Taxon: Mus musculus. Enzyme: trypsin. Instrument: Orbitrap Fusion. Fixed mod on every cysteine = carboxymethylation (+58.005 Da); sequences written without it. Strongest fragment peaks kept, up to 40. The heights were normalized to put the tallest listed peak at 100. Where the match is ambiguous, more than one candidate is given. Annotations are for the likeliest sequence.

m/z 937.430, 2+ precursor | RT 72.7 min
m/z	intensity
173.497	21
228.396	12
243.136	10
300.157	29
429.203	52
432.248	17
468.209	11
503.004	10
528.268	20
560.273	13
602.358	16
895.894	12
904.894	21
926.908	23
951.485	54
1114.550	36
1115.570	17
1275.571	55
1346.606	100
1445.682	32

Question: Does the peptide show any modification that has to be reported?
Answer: No, none to report.

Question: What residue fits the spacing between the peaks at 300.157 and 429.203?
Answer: The gap comes to 129.046. The residue that fits is glutamate (E), residue mass 129.043.

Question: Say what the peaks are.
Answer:
ion	m/z
IE internal	243.136
b_3	300.157
b_4	429.203
y_4	432.248
b_5	528.268
y_6	602.358
y_9	951.485
y_10	1114.550
y_11	1275.571
y_12	1346.606
y_13	1445.682

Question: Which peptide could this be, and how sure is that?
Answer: {"ADIEVACYGYEGIDAVK": "99%"}

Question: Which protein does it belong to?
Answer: Eukaryotic translation initiation factor 2 subunit 1 (Eif2s1, Q6ZWX6), residues 193 to 209.

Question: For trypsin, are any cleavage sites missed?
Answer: No.

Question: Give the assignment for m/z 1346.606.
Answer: m/z 1346.606 is assigned as y_12, that is, the last 12 residues (ACYGYEGIDAVK), charge 1+.

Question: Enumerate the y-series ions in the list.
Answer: y4, y6, y9, y10, y11, y12 and y13.